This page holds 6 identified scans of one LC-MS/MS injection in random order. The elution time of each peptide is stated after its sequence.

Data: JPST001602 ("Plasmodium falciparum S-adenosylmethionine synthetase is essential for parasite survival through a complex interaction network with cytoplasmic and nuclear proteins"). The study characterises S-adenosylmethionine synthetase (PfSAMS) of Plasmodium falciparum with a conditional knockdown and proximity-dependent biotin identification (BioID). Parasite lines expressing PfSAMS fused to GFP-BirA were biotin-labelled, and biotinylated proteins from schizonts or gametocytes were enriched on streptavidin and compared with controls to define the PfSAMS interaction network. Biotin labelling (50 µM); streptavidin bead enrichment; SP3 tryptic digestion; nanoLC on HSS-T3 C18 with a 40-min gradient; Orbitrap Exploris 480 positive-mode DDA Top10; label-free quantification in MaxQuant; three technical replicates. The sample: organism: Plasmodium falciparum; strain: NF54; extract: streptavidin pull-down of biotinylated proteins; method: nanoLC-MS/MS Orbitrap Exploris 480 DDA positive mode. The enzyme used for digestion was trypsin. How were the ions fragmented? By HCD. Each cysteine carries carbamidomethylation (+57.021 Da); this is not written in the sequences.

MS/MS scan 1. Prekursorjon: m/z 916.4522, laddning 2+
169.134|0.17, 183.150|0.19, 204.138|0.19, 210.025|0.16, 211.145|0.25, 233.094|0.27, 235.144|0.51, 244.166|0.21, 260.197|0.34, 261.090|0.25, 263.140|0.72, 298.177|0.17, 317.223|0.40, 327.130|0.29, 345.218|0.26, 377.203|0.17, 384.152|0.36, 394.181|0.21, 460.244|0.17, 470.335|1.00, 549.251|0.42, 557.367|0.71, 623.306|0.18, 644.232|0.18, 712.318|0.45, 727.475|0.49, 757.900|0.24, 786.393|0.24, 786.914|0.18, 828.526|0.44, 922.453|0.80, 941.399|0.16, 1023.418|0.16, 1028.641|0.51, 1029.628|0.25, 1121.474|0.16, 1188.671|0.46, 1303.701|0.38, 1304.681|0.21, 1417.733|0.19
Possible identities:
- MEGPNDCISTGISPLLK (almost certain, 99%)
Ion assignments: int. PL-CO = 183.150 | int. PL = 211.145 | a2 = 233.094 | y2 = 260.197 | b2 = 261.090 | int. ISP = 298.177 | int. PND = 327.130 | int. GPND = 384.152 | y4 = 470.335 | y5 = 557.367 | b6 = 644.232 | y7 = 727.475 | y14++ = 757.900 | y8 = 828.526 | y10 = 1028.641 | y11 = 1188.671 | y12 = 1303.701 | y13 = 1417.733
Eluted at 33.3 min

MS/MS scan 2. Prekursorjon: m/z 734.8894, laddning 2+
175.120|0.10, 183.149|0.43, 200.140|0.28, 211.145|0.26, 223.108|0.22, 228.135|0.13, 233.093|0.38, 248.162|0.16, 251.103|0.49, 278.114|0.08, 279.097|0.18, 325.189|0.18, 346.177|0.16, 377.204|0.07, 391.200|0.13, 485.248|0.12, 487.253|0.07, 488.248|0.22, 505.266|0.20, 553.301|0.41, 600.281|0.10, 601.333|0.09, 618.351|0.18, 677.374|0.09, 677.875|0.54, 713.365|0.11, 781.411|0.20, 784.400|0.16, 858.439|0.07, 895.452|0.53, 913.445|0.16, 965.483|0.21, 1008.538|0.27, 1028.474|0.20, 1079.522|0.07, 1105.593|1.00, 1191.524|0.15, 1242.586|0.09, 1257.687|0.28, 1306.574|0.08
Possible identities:
- YSLPLNYIQETK (almost certain, 99%)
Ion assignments: int. LP-CO = 183.149 | int. LN-CO = 200.140 | int. LP = 211.145 | a2 = 223.108 | int. LN = 228.135 | b2-H2O = 233.093 | y2 = 248.162 | b2 = 251.103 | int. NY = 278.114 | int. PLN = 325.189 | b3-H2O = 346.177 | y3 = 377.204 | int. LNY = 391.200 | y4-H2O = 487.253 | int. PLNY = 488.248 | y4 = 505.266 | y9++ = 553.301 | y10-NH3++ = 601.333 | y5 = 618.351 | y6 = 781.411 | y7 = 895.452 | y8 = 1008.538 | y9 = 1105.593
Likely interfering peptide: YDYDEAIDYFR [z=2] - y1 = 175.120 | b2 = 279.097 | y3 = 485.248 | y4 = 600.281 | y5 = 713.365 | y6 = 784.400 | y7 = 913.445 | y8 = 1028.474
Eluted at 32.7 min

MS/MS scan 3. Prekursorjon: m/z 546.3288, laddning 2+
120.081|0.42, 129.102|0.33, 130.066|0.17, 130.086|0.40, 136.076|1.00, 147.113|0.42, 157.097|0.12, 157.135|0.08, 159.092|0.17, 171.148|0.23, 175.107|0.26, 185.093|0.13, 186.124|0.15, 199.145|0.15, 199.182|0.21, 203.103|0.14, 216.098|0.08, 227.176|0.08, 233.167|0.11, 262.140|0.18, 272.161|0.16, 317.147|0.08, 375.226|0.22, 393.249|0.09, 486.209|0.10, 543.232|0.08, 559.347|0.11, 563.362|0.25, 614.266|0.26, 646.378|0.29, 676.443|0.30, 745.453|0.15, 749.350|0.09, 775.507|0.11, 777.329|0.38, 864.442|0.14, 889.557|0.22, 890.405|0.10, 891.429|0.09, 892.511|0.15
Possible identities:
- TTNVIGLFVK (almost certain, 99%)
Ion assignments: immonium F = 120.081 | y1-H2O = 129.102 | y1-NH3 = 130.086 | y1 = 147.113 | a2 = 175.107 | b2-H2O = 185.093 | b2 = 203.103 | b3 = 317.147 | y3 = 393.249 | y5 = 563.362 | y6 = 676.443 | y7 = 775.507 | y8 = 889.557
Eluted at 36.4 min

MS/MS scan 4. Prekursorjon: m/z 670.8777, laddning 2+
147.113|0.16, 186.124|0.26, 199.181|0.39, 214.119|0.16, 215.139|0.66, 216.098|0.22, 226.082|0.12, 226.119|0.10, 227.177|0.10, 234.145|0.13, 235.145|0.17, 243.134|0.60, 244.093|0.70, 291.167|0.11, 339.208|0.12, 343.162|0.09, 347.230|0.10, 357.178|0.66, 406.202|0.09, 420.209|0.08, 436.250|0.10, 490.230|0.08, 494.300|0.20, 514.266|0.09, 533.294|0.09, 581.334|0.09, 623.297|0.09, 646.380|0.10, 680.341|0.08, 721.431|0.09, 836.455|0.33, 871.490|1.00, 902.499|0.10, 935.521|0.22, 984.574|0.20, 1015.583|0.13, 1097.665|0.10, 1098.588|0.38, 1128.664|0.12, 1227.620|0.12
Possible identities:
- NELLPQILESGK (almost certain, 99%)
Ion assignments: y1 = 147.113 | y2-H2O = 186.124 | int. LL-CO = 199.181 | a2 = 216.098 | b2-H2O = 226.082 | int. PQ = 226.119 | int. LL = 227.177 | b2 = 244.093 | y3 = 291.167 | b3 = 357.178 | y4 = 420.209 | y8++ = 436.250 | y5 = 533.294 | int. PQILE = 581.334 | y6 = 646.380 | y8 = 871.490 | y9 = 984.574 | y10 = 1097.665
Likely interfering peptide: IEYVDNIFLSK [z=2] - y2 = 234.145 | b2 = 243.134 | y3 = 347.230 | y4 = 494.300 | y7 = 836.455 | y8 = 935.521 | y9 = 1098.588 | y10 = 1227.620
Eluted at 34.5 min

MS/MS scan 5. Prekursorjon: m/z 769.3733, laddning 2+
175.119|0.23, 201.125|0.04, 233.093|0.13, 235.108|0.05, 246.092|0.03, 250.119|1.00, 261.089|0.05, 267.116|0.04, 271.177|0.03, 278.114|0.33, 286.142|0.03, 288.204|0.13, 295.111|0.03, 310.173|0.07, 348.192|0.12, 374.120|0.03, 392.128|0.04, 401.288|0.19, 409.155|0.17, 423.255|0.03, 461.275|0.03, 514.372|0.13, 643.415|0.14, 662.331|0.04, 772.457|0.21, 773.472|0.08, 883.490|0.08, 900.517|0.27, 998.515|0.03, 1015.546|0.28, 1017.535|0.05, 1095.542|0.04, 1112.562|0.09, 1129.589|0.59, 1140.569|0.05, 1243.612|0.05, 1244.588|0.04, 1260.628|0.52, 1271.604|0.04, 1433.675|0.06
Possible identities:
- NYMNDQEEIIIR (almost certain, 99%)
Ion assignments: y1 = 175.119 | int. MN = 246.092 | a2 = 250.119 | b2-NH3 = 261.089 | int. YM-CO = 267.116 | y2-NH3 = 271.177 | b2 = 278.114 | y2 = 288.204 | int. YM = 295.111 | b3-NH3 = 392.128 | y3 = 401.288 | b3 = 409.155 | y4 = 514.372 | y5 = 643.415 | y6 = 772.457 | y7-NH3 = 883.490 | y7 = 900.517 | y8-NH3 = 998.515 | y8 = 1015.546 | y9-NH3 = 1112.562 | y9 = 1129.589 | y10-NH3 = 1243.612 | y10 = 1260.628
Eluted at 28.3 min

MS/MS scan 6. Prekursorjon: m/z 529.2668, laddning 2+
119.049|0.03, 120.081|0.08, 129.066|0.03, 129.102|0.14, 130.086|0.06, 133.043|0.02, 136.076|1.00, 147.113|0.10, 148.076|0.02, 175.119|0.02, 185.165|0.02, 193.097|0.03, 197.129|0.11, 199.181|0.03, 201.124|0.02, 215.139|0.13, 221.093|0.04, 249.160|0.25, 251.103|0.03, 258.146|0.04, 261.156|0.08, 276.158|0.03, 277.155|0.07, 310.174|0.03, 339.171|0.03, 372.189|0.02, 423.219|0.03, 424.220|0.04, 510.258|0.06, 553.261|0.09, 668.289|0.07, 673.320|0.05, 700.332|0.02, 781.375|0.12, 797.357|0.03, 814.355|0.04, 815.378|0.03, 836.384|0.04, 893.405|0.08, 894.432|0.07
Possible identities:
- YLIDYENK (almost certain, 99%)
Ion assignments: y1-H2O = 129.102 | y1-NH3 = 130.086 | immonium Y = 136.076 | y1 = 147.113 | a2 = 249.160 | y2 = 261.156 | b2 = 277.155 | y3-H2O = 372.189 | y4 = 553.261 | y5 = 668.289 | y6 = 781.375 | b7-H2O = 893.405
Eluted at 24.0 min